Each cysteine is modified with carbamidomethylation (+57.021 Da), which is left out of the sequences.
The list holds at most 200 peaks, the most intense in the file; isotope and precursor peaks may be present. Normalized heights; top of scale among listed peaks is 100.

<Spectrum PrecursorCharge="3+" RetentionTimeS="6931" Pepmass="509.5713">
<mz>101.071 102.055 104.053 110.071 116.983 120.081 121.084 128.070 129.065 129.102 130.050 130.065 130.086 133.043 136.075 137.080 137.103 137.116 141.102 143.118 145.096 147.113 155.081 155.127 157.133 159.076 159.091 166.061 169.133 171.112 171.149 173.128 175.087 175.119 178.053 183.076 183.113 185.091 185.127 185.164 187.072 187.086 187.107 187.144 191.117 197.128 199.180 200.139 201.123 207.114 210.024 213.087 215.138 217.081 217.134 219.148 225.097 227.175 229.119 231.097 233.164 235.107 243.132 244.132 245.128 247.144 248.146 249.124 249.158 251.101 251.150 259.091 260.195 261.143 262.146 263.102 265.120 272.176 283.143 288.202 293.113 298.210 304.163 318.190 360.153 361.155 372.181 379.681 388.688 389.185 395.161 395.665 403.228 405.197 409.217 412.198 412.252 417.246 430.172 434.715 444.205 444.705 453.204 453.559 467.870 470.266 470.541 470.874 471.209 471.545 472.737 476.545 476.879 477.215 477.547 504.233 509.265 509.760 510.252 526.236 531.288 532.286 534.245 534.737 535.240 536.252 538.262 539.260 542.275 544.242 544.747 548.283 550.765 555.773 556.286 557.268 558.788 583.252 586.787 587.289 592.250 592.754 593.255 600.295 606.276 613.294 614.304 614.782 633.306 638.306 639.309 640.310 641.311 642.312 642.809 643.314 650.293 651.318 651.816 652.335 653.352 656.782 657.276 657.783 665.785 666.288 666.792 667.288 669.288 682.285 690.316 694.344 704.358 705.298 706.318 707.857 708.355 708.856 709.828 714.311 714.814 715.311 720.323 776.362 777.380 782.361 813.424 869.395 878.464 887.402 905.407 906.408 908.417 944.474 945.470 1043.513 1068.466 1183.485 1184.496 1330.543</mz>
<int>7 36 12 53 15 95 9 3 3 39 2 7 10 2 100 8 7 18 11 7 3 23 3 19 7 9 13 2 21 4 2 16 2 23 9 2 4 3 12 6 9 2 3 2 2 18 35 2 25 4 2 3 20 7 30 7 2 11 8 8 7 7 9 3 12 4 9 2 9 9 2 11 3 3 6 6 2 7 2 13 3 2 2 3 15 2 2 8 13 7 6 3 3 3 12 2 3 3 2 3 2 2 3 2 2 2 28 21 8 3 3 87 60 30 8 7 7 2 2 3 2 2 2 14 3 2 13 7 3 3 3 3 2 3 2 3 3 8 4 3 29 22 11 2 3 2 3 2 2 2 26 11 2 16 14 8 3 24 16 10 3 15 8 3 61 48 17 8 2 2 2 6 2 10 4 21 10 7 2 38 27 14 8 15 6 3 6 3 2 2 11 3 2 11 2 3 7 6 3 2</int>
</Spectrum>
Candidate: VPFDYEHTESFR
Confidence: 99%
Molecular formula: C70H95N17O22
Calculated monoisotopic mass: 1525.6838 Da
Precursor mass error: +5.4 ppm
Bonds covered: 10 of 11
Organism: Homo sapiens
Labelled peaks: 102.055 (imm. E), 110.071 (imm. H), 120.081 (imm. F), 121.084 (imm. F M+1), 136.075 (imm. Y), 137.080 (imm. Y M+1), 169.133 (a2), 175.119 (y1), 197.128 (b2), 207.114 (internal SF-CO), 213.087 (internal TE-H2O), 217.081 (internal ES), 217.134 (internal PF-CO), 231.097 (internal TE), 235.107 (internal SF), 245.128 (internal PF), 263.102 (internal FD), 293.113 (internal YE), 360.153 (internal PFD), 361.155 (internal PFD M+1), 379.681 (y6-H2O 2+), 388.688 (y6 2+), 409.217 (y3), 430.172 (internal YEH), 444.205 (y7-H2O 2+), 444.705 (y7-H2O 2+ M+1), 453.204 (y7 2+), 476.545 (y11 3+), 476.879 (y11 3+ M+1), 477.215 (y11 3+ M+2), 477.547 (y11 3+ M+3), 534.737 (y8 2+), 535.240 (y8 2+ M+1), 538.262 (y4), 539.260 (y4 M+1), 583.252 (y9-H2O 2+), 592.250 (y9 2+), 592.754 (y9 2+ M+1), 593.255 (y9 2+ M+2), 639.309 (y5), 640.310 (y5 M+1), 641.311 (y5 M+2), 656.782 (y10-H2O 2+), 657.276 (y10-NH3 2+), 657.783 (y10-NH3 2+ M+1), 665.785 (y10 2+), 666.288 (y10 2+ M+1), 666.792 (y10 2+ M+2), 667.288 (y10 2+ M+3), 705.298 (y11-H2O 2+), 714.311 (y11 2+), 714.814 (y11 2+ M+1), 715.311 (y11 2+ M+2), 776.362 (y6), 887.402 (y7-H2O), 905.407 (y7), 906.408 (y7 M+1), 1068.466 (y8), 1183.485 (y9), 1184.496 (y9 M+1), 1330.543 (y10)

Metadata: The sample was sourced from Homo sapiens. The sample: material: breast tumour tissue (FFPE) spiked with super-SILAC mix. Protease for the digest: trypsin. The method of fragmentation was HCD.